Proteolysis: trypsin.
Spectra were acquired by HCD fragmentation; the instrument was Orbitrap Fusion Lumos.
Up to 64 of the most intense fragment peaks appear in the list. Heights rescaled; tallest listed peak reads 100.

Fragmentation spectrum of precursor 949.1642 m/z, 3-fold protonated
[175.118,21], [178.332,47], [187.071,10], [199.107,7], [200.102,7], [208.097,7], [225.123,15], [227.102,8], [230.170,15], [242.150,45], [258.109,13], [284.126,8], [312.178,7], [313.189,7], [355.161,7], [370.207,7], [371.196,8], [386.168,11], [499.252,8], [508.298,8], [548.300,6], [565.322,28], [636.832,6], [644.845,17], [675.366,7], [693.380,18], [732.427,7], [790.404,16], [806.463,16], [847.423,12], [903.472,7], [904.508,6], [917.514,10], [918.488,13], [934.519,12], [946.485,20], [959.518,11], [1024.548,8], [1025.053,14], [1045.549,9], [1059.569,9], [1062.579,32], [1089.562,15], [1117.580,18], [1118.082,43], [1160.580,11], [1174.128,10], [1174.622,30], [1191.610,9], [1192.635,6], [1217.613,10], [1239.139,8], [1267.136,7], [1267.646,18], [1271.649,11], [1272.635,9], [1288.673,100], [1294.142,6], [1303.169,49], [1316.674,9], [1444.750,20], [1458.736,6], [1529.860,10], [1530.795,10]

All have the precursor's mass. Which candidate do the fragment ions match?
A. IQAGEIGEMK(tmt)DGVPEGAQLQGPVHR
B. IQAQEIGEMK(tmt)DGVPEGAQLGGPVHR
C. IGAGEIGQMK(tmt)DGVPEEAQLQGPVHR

Choice A, IQAGEIGEMK(tmt)DGVPEGAQLQGPVHR. Tally of matched b and y ions: 21 for A, 9 for B and 9 for C.

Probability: 99%
Identified fragments:
* 175.118 = y1
* 187.071 = internal-GE
* 199.107 = internal-PE-CO
* 200.102 = internal-QA
* 225.123 = b2-NH3
* 227.102 = internal-PE
* 230.170 = cleaved tag
* 242.150 = b2
* 258.109 = internal-AGE
* 284.126 = internal-PEG
* 312.178 = y2
* 313.189 = b3
* 355.161 = internal-PEGA
* 370.207 = b4
* 386.168 = internal-QAGE
* 499.252 = b5
* 508.298 = y4
* 548.300 = y5-NH3
* 565.322 = y5
* 644.845 = y12++
* 675.366 = internal-GEMK(tmt)
* 693.380 = y6
* 806.463 = y7
* 934.519 = y8
* 1024.548 = y17++
* 1025.053 = y17++ M+1
* 1045.549 = y10-NH3
* 1062.579 = y10
* 1117.580 = y19++
* 1118.082 = y19++ M+1
* 1160.580 = b21-H2O++
* 1174.128 = y20++
* 1191.610 = y11
* 1267.646 = b23++
* 1271.649 = y12-NH3
* 1288.673 = y12
* 1294.142 = y23-NH3++
* 1444.750 = y14
* 1458.736 = b12